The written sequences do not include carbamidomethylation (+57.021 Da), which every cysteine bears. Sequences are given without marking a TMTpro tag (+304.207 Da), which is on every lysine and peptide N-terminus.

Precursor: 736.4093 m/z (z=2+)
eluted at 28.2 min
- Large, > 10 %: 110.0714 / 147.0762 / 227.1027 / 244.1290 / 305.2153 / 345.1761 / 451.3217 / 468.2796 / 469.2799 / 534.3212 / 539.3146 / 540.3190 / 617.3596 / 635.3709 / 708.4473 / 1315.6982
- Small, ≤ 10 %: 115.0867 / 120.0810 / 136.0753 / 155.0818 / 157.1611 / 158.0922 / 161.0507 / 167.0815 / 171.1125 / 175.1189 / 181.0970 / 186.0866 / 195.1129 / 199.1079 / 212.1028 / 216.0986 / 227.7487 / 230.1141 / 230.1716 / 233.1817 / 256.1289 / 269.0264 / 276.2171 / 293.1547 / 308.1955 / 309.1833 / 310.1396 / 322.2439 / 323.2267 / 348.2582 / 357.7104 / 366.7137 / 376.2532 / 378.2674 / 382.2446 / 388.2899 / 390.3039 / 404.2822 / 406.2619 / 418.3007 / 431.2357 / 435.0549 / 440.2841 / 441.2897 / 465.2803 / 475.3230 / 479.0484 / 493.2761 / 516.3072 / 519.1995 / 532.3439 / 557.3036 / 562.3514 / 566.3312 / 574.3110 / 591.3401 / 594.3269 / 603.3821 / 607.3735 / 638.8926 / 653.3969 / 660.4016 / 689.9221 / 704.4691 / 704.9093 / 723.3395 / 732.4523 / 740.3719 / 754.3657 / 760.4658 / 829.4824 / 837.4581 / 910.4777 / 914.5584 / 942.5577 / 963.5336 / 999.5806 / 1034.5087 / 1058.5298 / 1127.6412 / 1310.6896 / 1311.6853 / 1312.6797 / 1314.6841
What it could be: {"TQTPPLGQTPQ": "99%"}
Molecular formula: C58[13C]7H107N15[15N]2O21 | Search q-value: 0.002 | Protein: Eukaryotic translation initiation factor 4 gamma 2 (EIF4G2, P78344) | Measured neutral mass: 1470.804 Da | Cleavage: one end was not made by the enzyme
Fragment matches:
| m/z | ion |
|---|---|
| 147.0762 | y1 |
| 227.1027 | y2-NH3 |
| 244.1290 | y2 |
| 305.2153 | tag ion |
| 308.1955 | int. PPL |
| 345.1761 | y3 |
| 378.2674 | a1 |
| 406.2619 | b1 |
| 493.2761 | int. PPLGQ |
| 516.3072 | b2-H2O |
| 534.3212 | b2 |
| 594.3269 | int. PPLGQT |
| 607.3735 | a3 |
| 617.3596 | b3-H2O |
| 635.3709 | b3 |
| 829.4824 | b5 |
| 837.4581 | y8 |
| 914.5584 | a6 |
| 942.5577 | b6 |
| 999.5806 | b7 |
| 1127.6412 | b8 |

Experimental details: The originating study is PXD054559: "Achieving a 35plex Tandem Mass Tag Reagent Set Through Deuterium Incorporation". The sample was taken from Homo sapiens. Recorded for this sample: material: cells. The protease here was trypsin. Fragmentation used: HCD.